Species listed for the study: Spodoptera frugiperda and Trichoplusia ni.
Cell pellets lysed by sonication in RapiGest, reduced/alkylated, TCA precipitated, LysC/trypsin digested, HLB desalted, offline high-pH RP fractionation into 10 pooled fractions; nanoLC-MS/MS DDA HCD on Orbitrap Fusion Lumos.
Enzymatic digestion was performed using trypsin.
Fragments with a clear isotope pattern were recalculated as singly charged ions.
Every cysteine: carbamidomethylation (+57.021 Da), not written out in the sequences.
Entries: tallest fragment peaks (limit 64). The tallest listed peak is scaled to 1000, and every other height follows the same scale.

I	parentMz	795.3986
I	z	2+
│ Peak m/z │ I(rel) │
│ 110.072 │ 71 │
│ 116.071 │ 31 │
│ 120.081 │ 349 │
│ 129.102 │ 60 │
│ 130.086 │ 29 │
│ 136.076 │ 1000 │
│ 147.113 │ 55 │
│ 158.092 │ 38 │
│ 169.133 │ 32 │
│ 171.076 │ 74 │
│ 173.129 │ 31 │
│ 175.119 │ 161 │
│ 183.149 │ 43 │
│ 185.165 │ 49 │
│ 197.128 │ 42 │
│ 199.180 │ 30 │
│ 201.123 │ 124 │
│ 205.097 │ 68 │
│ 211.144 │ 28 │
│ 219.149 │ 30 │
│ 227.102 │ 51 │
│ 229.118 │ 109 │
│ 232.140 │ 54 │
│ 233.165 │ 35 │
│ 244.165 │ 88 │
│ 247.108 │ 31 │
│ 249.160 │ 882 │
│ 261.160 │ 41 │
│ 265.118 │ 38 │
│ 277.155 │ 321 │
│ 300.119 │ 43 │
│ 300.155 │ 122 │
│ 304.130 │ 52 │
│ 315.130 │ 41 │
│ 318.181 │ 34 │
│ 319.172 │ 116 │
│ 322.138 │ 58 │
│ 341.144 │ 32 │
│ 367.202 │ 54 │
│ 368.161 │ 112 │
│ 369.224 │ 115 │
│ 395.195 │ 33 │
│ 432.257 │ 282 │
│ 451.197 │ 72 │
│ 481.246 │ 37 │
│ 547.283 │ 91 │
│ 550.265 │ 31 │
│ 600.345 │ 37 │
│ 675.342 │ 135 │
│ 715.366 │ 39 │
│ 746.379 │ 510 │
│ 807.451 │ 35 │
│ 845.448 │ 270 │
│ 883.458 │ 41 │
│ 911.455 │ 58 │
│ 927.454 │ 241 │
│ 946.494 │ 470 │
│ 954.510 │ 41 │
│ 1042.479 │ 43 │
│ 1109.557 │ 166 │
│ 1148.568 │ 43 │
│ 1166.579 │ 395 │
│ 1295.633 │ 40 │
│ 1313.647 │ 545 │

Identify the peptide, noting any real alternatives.
YIFGYTVAQDISGR
Match confidence: high
Alternatives: none found

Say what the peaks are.
120.081 is Imm-F | 136.076 is Imm-Y | 158.092 is y1-NH3 | 173.129 is int(TV-CO) | 175.119 is y1 | 201.123 is int(TV) | 205.097 is int(FG) | 229.118 is int(DI) | 232.140 is y2 | 233.165 is int(IF-CO) | 247.108 is int(YT-H2O) | 249.160 is a2 | 261.160 is int(IF) | 265.118 is int(YT) | 277.155 is b2 | 304.130 is int(GYT-H2O) | 315.130 is int(AQD) | 318.181 is int(IFG) | 319.172 is y3 | 322.138 is int(GYT) | 368.161 is int(FGY) | 432.257 is y4 | 481.246 is b4 | 547.283 is y5 | 675.342 is y6 | 746.379 is y7 | 845.448 is y8 | 946.494 is y9 | 1109.557 is y10 | 1148.568 is y11-H2O | 1166.579 is y11 | 1295.633 is y12-H2O | 1313.647 is y12

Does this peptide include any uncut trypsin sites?
It has none.

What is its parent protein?
SFRICE_003280 (SFRICE_003280, A0A2H1V0L4, Spodoptera frugiperda), residues 190 to 203 (other genes whose proteins hold it: 2).